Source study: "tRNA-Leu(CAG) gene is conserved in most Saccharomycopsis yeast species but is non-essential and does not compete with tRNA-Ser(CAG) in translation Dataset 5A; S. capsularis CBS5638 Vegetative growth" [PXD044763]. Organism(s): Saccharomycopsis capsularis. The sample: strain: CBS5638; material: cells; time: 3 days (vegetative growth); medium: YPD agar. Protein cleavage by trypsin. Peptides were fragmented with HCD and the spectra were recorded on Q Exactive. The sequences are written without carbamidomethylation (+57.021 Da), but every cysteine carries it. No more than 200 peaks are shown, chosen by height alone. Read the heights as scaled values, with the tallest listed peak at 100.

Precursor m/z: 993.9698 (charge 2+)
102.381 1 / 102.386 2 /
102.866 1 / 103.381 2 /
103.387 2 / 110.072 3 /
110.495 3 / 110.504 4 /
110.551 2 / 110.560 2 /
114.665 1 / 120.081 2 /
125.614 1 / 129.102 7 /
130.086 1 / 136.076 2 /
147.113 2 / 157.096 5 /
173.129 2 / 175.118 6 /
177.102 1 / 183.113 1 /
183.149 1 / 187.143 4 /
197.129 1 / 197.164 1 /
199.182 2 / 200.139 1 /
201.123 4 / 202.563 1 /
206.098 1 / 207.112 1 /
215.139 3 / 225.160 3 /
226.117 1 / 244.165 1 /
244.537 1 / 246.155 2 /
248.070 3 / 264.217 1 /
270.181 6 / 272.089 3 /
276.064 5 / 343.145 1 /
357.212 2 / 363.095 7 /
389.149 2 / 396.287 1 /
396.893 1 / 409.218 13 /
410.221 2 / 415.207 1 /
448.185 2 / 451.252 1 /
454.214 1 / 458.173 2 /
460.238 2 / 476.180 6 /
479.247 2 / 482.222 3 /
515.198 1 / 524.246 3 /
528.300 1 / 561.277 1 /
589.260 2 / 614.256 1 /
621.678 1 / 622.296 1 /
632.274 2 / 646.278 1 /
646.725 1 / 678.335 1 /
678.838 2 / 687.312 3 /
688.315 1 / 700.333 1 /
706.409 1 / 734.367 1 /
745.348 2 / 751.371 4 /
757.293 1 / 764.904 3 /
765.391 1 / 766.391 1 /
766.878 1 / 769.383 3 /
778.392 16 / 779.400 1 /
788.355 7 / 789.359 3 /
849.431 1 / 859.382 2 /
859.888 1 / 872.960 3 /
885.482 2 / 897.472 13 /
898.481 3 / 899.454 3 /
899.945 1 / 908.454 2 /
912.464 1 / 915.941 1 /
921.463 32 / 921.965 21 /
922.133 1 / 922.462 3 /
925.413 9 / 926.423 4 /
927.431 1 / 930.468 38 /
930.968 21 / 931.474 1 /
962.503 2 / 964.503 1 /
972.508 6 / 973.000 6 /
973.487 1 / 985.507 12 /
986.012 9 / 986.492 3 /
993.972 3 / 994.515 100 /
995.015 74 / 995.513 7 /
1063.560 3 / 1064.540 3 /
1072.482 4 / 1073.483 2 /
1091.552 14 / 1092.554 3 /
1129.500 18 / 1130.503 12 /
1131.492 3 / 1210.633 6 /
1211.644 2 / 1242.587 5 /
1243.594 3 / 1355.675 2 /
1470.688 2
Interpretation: GVLSCDLIGFHTYDYAR
Match confidence: almost certain
Mods: only the fixed ones | Formula: C89H131N23O27S | Monoisotopic mass: 1985.9305 Da | Explained intensity: 23% | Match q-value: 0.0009 | From protein: Trehalose-6-phosphate synthase (DASC09_042690, A0AAV5QR85) | Location: 193-209 | Observed mass: 1985.925 Da | Cleavage: one end was not made by the enzyme
Peak identities:
  110.07 Imm-H
  120.08 Imm-F
  129.10 a2
  136.08 Imm-Y
  157.10 b2
  175.12 y1
  246.16 y2
  270.18 b3
  357.21 b4
  363.10 int SCD
  389.15 int CDL
  409.22 y3
  410.22 y3+i
  476.18 int LSCD
  524.25 y4
  614.26 b6-18
  632.27 b6
  678.34 y11^2
  678.84 y11^2+i
  687.31 y5
  688.32 y5+i
  745.35 b7
  788.36 y6
  789.36 y6+i
  859.38 y14^2
  859.89 y14^2+i
  925.41 y7
  926.42 y7+i
  927.43 y7+2i
  993.97 prec^2
  1072.48 y8
  1073.48 y8+i
  1129.50 y9
  1130.50 y9+i
  1242.59 y10
  1243.59 y10+i
  1355.68 y11
  1470.69 y12